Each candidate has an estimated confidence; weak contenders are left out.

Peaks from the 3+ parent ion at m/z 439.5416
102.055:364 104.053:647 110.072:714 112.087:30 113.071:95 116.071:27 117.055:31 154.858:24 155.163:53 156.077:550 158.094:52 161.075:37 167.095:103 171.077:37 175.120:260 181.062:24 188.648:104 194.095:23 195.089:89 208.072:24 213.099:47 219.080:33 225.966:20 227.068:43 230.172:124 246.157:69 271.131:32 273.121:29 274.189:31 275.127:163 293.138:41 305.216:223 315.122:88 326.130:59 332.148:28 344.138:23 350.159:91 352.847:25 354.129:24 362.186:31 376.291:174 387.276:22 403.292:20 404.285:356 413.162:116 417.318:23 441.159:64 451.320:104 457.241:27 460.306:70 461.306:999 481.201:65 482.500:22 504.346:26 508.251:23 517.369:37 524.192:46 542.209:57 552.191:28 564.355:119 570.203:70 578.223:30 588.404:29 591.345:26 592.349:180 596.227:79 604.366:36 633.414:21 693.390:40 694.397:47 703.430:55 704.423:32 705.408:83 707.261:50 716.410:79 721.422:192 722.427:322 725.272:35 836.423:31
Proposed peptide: [TMTpro]-VGMEDMGHH (prob. 99%)
Modifications: a TMTpro tag on the N-terminus; Error: +4.2 ppm; Matched intensity: 63%; Backbone bonds with an ion: 8 of 8; Source protein: Tubulointerstitial nephritis antigen-like (Tinagl1, Q99JR5); Neutral mass: 1315.603 Da; Stretches of unproven order: none
What each peak is: 102.055 = imm E; 104.053 = imm M; 110.072 = imm H; 156.077 = y1; 167.095 = int GH-CO; 195.089 = int GH; 275.127 = y2-H2O; 293.138 = y2; 305.216 = intact tag; 326.130 = int MGH; 332.148 = y3-H2O; 350.159 = y3; 376.291 = a1; 404.285 = b1; 441.159 = int DMGH; 461.306 = b2; 481.201 = y4; 564.355 = a3; 578.223 = y5-H2O; 592.349 = b3; 596.227 = y5; 707.261 = y6-H2O; 725.272 = y6; 836.423 = b5

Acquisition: This one is from Mus musculus. Recorded for this sample: material: medial prefrontal cortex. Proteolytic enzyme: trypsin. Instrument of acquisition: Orbitrap Fusion Lumos.